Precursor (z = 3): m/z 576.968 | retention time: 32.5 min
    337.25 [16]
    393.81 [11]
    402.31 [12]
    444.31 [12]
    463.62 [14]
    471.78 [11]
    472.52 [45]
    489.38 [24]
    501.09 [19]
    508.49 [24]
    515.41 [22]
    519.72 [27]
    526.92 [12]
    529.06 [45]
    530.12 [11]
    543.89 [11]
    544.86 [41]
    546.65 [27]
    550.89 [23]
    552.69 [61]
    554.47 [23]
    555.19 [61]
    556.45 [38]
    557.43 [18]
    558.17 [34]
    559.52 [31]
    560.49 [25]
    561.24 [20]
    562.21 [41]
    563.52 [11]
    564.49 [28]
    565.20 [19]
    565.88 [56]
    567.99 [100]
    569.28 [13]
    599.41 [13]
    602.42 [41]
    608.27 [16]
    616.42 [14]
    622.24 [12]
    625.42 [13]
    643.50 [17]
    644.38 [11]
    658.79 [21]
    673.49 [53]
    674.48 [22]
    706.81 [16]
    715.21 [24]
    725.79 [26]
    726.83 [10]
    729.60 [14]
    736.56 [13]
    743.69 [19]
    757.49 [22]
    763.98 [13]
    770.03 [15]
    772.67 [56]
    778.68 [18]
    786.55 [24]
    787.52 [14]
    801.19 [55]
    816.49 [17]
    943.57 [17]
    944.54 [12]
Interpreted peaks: 402.31 (y3), 515.41 (y4), 643.50 (y5), 757.49 (y6), 471.78 (y7^2), 529.06 (y8^2), 715.21 (y11^2), 743.69 (y12^2), 801.19 (y13^2), 543.89 (b9^2), 625.42 (y5-H2O)
Putative IDs:
* KDGEEIDK[+57.0215]NQINIR | uncertain
* K[+57.0215]DGEEIDKNQINIR | outside chance
* KDGE[+57.0215]EIDKNQINIR | outside chance
Precursor neutral mass: 1727.882 Da

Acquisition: Derived from Mus musculus. The proteins had been digested by trypsin. Instrument and fragmentation method: LTQ Orbitrap Elite, CID. Fragment masses are of low resolution, good to about 0.5 m/z.